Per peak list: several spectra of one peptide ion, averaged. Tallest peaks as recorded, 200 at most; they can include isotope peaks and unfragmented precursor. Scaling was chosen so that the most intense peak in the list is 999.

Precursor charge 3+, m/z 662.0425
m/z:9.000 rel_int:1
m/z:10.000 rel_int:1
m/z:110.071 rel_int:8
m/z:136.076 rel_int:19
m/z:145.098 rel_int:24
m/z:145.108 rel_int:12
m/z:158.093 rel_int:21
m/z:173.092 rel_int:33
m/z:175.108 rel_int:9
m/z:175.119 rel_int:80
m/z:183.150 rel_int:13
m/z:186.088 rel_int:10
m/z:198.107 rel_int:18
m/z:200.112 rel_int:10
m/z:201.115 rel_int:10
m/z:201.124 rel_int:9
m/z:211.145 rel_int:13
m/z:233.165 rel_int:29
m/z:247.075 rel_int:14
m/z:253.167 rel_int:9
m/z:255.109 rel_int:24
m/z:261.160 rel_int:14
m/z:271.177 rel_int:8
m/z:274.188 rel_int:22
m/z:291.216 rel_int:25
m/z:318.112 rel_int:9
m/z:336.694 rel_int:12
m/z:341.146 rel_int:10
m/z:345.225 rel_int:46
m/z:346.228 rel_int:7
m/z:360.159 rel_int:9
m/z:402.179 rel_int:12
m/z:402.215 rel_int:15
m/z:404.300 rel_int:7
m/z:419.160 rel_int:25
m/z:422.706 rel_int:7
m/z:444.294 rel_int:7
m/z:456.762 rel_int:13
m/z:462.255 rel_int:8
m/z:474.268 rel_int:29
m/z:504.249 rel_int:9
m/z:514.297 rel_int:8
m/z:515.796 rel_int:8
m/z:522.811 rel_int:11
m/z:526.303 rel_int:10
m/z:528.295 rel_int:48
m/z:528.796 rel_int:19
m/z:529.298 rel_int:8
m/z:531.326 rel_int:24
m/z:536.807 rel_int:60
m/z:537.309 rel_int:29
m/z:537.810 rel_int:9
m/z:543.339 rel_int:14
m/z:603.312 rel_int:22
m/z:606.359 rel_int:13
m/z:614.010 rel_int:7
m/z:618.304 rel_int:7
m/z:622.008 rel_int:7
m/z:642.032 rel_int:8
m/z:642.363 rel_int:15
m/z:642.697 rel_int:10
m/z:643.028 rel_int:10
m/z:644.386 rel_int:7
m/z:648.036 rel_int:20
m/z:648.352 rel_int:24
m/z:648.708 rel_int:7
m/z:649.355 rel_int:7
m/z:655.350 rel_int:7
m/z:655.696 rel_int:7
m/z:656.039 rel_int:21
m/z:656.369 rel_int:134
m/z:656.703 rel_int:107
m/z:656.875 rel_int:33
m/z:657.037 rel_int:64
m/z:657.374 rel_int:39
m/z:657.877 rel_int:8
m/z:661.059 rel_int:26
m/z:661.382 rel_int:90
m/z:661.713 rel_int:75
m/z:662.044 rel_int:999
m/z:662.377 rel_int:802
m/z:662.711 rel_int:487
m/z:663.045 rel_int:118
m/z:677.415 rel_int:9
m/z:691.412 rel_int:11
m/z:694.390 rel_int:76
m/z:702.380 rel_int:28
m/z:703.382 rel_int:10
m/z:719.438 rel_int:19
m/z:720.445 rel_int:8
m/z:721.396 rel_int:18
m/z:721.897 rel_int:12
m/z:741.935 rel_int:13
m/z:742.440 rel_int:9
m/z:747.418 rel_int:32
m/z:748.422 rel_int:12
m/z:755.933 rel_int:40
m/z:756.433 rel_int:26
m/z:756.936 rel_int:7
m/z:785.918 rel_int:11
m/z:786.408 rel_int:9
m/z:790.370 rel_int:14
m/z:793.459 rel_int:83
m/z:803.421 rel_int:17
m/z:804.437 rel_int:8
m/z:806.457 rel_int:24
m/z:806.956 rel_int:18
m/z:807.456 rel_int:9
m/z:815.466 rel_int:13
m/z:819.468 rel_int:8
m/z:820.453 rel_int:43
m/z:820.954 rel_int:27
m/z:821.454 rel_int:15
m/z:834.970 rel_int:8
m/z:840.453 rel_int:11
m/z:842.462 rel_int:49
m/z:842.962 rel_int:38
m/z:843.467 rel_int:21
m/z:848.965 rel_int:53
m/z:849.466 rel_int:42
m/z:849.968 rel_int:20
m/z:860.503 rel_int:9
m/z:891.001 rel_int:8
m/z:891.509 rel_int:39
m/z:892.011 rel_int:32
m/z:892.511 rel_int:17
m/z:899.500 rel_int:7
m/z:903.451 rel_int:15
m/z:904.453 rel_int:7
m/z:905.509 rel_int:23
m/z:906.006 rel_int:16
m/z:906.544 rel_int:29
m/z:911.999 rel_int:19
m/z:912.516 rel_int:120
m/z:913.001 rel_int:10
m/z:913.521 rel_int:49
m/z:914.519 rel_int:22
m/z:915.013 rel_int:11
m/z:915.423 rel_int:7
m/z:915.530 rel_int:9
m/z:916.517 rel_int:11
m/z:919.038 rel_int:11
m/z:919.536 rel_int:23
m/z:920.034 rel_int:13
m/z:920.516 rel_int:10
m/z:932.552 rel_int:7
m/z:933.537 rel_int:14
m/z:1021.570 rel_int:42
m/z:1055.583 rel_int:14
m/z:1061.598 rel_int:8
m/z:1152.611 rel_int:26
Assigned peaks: 662.044: prec+++, 662.377: prec+++ 13C, 662.711: prec+++ 13C2, 656.369: prec-NH3+++, 912.516: y8, 663.045: prec+++ 13C3, 656.703: prec-NH3+++ 13C, 175.119: y1, 657.037: prec-NH3+++ 13C2, 536.807: b7++, 848.965: b13++, 842.462: y14++, 913.521: y8 13C, 528.295: b7-NH3++, 345.225: y3, 820.453: b12++, 849.466: b13++ 13C, 755.933: b11++, 657.374: prec-NH3+++ 13C3, 842.962: y14++ 13C, 747.418: b11-NH3++, 537.309: b7++ 13C, 474.268: y4, 702.380: y6, 820.954: b12++ 13C, 756.433: b11++ 13C, 905.509: b14++, 914.519: y8 13C2, 603.312: y5, 843.467: y14++ 13C2, 656.039: prec-H2O+++, 158.093: y1-NH3, 849.968: b13++ 13C2, 528.796: b7-NH3++ 13C, 721.396: y12++, 803.421: b5, 906.006: b14++ 13C, 402.215: b5++, 821.454: b12++ 13C2, 1055.583: b7-NH3, 543.339: b3, 815.466: y7, 183.150: PL-CO internal, 456.762: y8++, 211.145: PL internal, 721.897: y12++ 13C, 336.694: b4++, 145.108: cleaved tag, 691.412: b10++, 785.918: y13++, 840.453: b13-NH3++, 703.382: y6 13C, 786.408: y13++ 13C, 915.530: y8 13C3, 537.810: b7++ 13C2, 804.437: b5 13C, 529.298: b7-NH3++ 13C2, 271.177: y2-NH3, 346.228: y3 13C, 655.350: b4-NH3, 756.936: b11++ 13C2
Call: (+144.10)-RLEEMLRPLVEEGLR
Estimated probability: 0.99
Calculated mass: 1983.1057 Da | Explained intensity: 73% | Residues whose order the peaks leave open: L6-R7

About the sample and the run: Derived from Plasmodium falciparum. Note that fragmentation was by HCD.